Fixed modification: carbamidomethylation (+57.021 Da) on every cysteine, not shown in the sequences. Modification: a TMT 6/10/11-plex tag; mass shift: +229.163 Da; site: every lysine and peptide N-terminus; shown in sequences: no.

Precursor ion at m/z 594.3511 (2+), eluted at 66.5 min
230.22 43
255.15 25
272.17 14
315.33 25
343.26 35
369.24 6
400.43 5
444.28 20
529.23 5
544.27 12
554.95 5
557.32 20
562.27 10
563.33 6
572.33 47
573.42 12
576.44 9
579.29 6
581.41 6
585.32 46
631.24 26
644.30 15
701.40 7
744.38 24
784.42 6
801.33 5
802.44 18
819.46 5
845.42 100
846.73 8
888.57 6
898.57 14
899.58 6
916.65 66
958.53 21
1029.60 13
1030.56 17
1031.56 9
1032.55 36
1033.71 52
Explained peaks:
y2: 272.17
y5: 544.27
y6: 631.24
y7: 744.38
y8: 845.42
b1: 343.26
b2: 444.28
b3: 557.32
b4: 644.30
b5: 701.40
b6: 802.44
b7: 916.65
y2-17: 255.15
y3-17: 369.24
b6-18: 784.42
b7-18: 898.57
a1: 315.33
a3: 529.23
a7: 888.57
parent-18(2+): 585.32
Putative peptide: ITLSGTNPR
Match confidence: very high
Theoretical neutral mass: 1186.6873 Da; Precursor error: +0.3 ppm; Bond coverage: 7 of 8; From protein: 40S ribosomal protein S20 (PAPYR_1964, A0ABQ8UUI0); Species: Paratrimastix pyriformis; Order taken from the database: P8-R9

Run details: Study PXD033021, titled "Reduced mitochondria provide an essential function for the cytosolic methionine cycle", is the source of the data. The sample originates from Paratrimastix pyriformis. The sample: material: cells; tmt channels: differential centrifugation subcellular fractions (LOPIT). Protease for the digest: trypsin. Acquisition: CID on Orbitrap Fusion. Low-resolution MS/MS; allow 0.5 m/z on fragment masses.